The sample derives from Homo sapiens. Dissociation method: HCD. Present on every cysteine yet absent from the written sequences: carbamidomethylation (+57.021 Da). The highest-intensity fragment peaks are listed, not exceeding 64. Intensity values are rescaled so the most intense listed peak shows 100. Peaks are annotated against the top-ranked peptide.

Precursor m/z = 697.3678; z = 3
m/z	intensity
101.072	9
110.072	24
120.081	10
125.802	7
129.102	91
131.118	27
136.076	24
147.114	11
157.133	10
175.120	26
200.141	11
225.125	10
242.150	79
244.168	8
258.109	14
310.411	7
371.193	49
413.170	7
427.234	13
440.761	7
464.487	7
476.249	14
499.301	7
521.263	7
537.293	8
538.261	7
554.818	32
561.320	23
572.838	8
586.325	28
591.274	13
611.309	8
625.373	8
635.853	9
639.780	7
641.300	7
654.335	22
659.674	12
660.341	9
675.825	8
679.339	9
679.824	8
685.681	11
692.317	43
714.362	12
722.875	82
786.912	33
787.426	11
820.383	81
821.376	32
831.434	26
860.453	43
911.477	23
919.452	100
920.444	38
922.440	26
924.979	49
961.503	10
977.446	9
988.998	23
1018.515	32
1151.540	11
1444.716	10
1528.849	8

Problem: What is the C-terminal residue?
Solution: It is arginine (R).

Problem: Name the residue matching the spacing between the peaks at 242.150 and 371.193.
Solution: The gap equals 129.043 and corresponds to glutamate (E), which has a residue mass of 129.043.

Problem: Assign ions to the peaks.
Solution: 919.45 y8, 722.88 y13^2, 820.38 y7, 242.15 b2, 371.19 b3, 924.98 y16^2, 860.45 y15^2, 692.32 y6, 786.91 y14^2, 1018.52 y9, 586.33 b10^2, 175.12 y1, 989.00 y17^2, 258.11 internal QE, 476.25 y4, 591.27 y5, 659.67 y17^3, 714.36 y13-17^2, 1444.72 y13, 225.13 b2-17, 120.08 immonium F, 635.85 b11^2, 101.07 immonium Q

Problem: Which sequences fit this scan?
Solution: IQEFKPSNKVVQTDETAR, probability 99%